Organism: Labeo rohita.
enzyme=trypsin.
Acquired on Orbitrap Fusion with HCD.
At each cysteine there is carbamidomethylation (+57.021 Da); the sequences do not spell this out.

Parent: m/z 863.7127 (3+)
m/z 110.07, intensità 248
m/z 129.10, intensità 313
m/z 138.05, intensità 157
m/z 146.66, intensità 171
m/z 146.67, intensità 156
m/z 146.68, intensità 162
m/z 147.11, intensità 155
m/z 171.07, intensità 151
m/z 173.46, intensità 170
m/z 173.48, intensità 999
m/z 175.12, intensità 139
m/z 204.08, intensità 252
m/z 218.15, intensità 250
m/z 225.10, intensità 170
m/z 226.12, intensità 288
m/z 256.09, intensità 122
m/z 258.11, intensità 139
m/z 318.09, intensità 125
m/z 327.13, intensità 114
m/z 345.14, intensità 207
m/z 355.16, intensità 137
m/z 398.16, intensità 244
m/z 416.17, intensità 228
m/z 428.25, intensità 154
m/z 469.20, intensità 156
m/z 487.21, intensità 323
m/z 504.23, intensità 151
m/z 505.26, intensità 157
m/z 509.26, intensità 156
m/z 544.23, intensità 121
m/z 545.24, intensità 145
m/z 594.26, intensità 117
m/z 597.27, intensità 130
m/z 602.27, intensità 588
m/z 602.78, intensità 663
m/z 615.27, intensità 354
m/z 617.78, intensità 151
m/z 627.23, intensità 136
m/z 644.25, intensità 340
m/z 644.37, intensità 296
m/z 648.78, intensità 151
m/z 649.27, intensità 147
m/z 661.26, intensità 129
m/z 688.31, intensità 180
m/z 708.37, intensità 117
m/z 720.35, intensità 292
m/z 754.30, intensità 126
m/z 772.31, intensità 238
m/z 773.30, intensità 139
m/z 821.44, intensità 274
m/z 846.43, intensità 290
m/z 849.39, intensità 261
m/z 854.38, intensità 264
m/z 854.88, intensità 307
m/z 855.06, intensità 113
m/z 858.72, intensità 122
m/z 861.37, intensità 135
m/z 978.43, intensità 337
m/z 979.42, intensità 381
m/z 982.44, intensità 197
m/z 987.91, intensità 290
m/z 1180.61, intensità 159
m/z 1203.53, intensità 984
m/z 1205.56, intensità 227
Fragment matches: 147.11 [y1] | 218.15 [y2] | 505.26 [y5] | 720.35 [y7] | 849.39 [y8] | 978.43 [y9] | 1203.53 [y11] | 602.27 [y11²⁺] | 987.91 [y19²⁺] | 258.11 [b3] | 345.14 [b4] | 416.17 [b5] | 487.21 [b6] | 615.27 [b7] | 129.10 [y1-H2O] | 327.13 [b4-H2O] | 398.16 [b5-H2O] | 469.20 [b6-H2O] | 318.09 [SDD internal] | 355.16 [PQE internal] | 602.78 [y11²⁺ iso1] | 979.42 [y9 iso1]
Top hit: AADSAAQPASASDDQPQEESQSAEAK
Assignment confidence: 0.90
Modified residues: none; Calculated mass: 2588.1110 Da; Share of listed intensity explained: 44%; Precursor neutral mass: 2588.116 Da